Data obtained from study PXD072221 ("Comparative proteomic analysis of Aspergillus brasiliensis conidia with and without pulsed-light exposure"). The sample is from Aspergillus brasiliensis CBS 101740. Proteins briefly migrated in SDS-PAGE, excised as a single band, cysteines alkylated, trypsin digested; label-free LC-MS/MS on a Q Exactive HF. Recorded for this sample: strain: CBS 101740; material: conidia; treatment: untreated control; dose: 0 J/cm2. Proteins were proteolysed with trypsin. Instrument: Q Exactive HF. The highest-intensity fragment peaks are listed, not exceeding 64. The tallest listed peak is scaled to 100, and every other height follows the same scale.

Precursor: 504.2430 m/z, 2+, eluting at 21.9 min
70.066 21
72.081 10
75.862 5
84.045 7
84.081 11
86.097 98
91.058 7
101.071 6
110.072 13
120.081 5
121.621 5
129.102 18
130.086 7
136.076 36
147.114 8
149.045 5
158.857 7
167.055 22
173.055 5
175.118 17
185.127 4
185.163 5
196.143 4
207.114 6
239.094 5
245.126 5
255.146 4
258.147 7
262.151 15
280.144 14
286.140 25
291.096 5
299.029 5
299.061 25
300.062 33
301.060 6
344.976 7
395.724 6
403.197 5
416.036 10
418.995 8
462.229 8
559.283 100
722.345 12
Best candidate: GDLYPAESR - secure
Modifications: none
Error: -0.5 ppm
Explained intensity: 58%
Backbone bonds with an ion: 6 of 8
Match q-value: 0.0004
Protein: AB hydrolase-1 domain-containing protein (ASPBRDRAFT_170790, A0A1L9UY89)
Location: 19-27
Organism: Aspergillus brasiliensis
Observed mass: 1006.471 Da
Order taken from the database: G1-D2, A6-E7
Identified fragments:
y1+: 175.118
y2+: 262.151
y4+: 462.229
y5+: 559.283
y5++: 280.144
y6+: 722.345
b2+: 173.055
b3+: 286.140
y2-NH3+: 245.126
a3+: 258.147
immonium P: 70.066
immonium E-H2O: 84.045
immonium L/I: 86.097
immonium Y: 136.076